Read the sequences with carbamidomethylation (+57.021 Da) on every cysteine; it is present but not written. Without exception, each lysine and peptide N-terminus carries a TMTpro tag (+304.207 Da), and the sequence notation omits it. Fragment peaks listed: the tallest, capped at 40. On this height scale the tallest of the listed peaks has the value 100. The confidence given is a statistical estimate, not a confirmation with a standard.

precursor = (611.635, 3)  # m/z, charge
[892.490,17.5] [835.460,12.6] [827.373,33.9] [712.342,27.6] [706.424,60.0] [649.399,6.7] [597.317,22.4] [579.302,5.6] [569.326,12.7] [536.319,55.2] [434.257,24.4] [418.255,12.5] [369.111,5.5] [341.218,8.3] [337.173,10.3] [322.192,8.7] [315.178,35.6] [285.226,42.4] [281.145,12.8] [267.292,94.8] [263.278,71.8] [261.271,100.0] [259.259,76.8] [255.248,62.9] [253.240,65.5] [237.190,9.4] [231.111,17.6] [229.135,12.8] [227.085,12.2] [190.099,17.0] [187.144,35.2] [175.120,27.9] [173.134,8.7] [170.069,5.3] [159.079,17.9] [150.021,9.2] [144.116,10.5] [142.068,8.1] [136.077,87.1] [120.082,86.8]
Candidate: EYDDNGEGITLFR (99%)
Share of listed intensity explained: 39%; Neutral mass: 1831.883 Da
Fragment matches: imm(Y) (136.077), imm(F) (120.082), y6 (706.424), y4 (536.319), b4 (827.373), y1 (175.120), b3 (712.342), b1 (434.257), b2 (597.317), y8 (892.490), a2 (569.326), y7 (835.460), y2 (322.192), y5 (649.399), b2-H2O (579.302)

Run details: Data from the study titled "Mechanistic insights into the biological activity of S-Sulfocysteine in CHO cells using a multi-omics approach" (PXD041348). Material from Cricetulus griseus was analysed. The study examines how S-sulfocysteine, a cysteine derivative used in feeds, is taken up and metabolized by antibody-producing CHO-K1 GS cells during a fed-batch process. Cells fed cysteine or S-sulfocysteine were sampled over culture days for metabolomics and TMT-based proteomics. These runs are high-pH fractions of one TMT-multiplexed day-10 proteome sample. Experimental condition: run type: fraction series; strain: CHO-K1 GS; material: cells; extract: tryptic peptides, high pH reversed-phase fraction; fraction: fraction 1. enzyme=trypsin. Recorded on timsTOF Pro.